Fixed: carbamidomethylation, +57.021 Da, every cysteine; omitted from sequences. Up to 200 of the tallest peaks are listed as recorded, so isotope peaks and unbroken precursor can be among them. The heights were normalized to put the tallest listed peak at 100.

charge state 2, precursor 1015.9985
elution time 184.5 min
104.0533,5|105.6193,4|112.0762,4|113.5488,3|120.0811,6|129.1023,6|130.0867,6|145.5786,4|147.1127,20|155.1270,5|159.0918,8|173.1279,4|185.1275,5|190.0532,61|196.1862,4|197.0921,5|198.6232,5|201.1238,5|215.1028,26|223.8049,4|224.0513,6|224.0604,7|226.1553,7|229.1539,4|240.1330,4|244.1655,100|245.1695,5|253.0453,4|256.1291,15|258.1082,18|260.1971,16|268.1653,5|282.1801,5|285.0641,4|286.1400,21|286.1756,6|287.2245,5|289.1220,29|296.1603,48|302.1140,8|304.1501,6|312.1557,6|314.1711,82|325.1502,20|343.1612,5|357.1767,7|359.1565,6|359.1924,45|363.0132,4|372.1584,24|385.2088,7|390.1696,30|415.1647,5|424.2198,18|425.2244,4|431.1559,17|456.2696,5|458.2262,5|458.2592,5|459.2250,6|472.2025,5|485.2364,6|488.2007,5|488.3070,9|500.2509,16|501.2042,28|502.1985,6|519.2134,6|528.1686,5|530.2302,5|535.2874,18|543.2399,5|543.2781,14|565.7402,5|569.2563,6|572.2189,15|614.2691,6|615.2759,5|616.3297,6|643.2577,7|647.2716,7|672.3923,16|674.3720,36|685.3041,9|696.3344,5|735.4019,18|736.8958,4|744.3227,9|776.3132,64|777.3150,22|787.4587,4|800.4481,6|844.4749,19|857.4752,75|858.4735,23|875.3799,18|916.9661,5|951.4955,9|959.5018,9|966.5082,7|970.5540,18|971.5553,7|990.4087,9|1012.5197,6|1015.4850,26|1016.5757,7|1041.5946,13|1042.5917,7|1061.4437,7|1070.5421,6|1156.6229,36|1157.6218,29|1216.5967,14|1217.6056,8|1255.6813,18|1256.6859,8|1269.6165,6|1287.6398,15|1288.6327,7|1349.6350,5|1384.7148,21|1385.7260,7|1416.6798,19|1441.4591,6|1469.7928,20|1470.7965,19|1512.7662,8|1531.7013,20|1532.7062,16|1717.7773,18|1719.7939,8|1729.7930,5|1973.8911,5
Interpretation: [Acetyl]-M[Oxidation]VTEQEVDAIGQTLVDPK (99%)
Chemical formula: C86H143N21O33S
Backbone bonds with an ion: 16 of 17
Taxon: Homo sapiens
Neutral mass: 2029.982 Da
Peak assignments:
104.0533 immonium M
129.1023 y1-H2O
130.0867 y1-NH3
147.1127 y1
173.1279 internal-VT-CO
185.1275 internal-AI
190.0532 b1
201.1238 internal-VT
215.1028 internal-VD
226.1553 y2-H2O
244.1655 y2
245.1695 y2 13C
258.1082 internal-EQ
286.1400 internal-VDA
289.1220 b2
312.1557 internal-VDP
357.1767 internal-QEV
359.1565 internal-TEQ
359.1924 y3
372.1584 b3-H2O
390.1696 b3
458.2262 internal-VTEQ
458.2592 y4
472.2025 internal-QEVD
488.2007 internal-TEQE
501.2042 b4-H2O
519.2134 b4
647.2716 b5
672.3923 y6
776.3132 b6
777.3150 b6 13C
800.4481 y7
857.4752 y8
858.4735 y8 13C
875.3799 b7
970.5540 y9
971.5553 y9 13C
990.4087 b8
1041.5946 y10
1042.5917 y10 13C
1061.4437 b9
1156.6229 y11
1157.6218 y11 13C
1255.6813 y12
1256.6859 y12 13C

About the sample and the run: Sample species: Homo sapiens. Recorded for this sample: material: cells; strain: 143B.TK- and its rho0 derivative (mixed); method: SILAC labelling, Q Exactive; silac mix: rho0 cells versus parental 143B.TK- cells. Protease used: trypsin. The data were collected using HCD fragmentation.